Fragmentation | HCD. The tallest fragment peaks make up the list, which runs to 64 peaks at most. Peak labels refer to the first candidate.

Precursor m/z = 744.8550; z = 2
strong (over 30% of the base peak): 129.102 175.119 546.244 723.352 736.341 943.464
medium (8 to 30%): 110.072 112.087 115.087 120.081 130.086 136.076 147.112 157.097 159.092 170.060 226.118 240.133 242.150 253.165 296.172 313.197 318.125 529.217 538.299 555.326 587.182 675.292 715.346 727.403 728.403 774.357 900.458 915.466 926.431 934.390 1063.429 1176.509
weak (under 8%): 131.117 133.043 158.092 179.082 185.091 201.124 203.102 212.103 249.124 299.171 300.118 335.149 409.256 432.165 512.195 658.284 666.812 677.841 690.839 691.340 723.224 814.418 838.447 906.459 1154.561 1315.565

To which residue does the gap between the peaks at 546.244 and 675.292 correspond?
The spacing of 129.048 matches glutamate (E), whose residue mass is 129.043.

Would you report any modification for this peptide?
Yes: carbamylation on the N-terminus, carbamidomethylation on C5 and carbamidomethylation on C10.

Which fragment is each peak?
175.12  y(1) +R
335.15  y(2) +C[Carbamidomethyl]
546.24  y(4) +PN
675.29  y(5) +E
774.36  y(6) +V
934.39  y(7) +C[Carbamidomethyl]
1063.43  y(8) +E
1176.51  y(9) +L
666.81  y(10)^2 +R
157.10  b(1) +[Carbamyl]-L
313.20  b(2) +R
555.33  b(4) +LE
814.42  b(6) +C[Carbamidomethyl]V
943.46  b(7) +E
1154.56  b(9) +PN
158.09  y(1)-NH3
318.13  y(2)-NH3
432.17  y(3)-NH3
529.22  y(4)-NH3
296.17  b(2)-NH3
409.26  b(3)-NH3
538.30  b(4)-NH3
926.43  b(7)-NH3
129.10  a(1)
915.47  a(7)
736.34  parent-NH3^2
212.10  int PN
112.09  imm R-NH3
133.04  imm C(cam)

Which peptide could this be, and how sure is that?
[Carbamyl]-LRLEC[Carbamidomethyl]VEPNC[Carbamidomethyl]R - confident

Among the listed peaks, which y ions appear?
y1, y2, y4, y5, y6, y7, y8, y9 and y10.

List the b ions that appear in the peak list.
b1, b2, b4, b6, b7 and b9.

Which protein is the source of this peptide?
Large ribosomal subunit protein eL42 (RPL36A, P83881), residues 68 to 78; it is shared, with other genes numbering 1.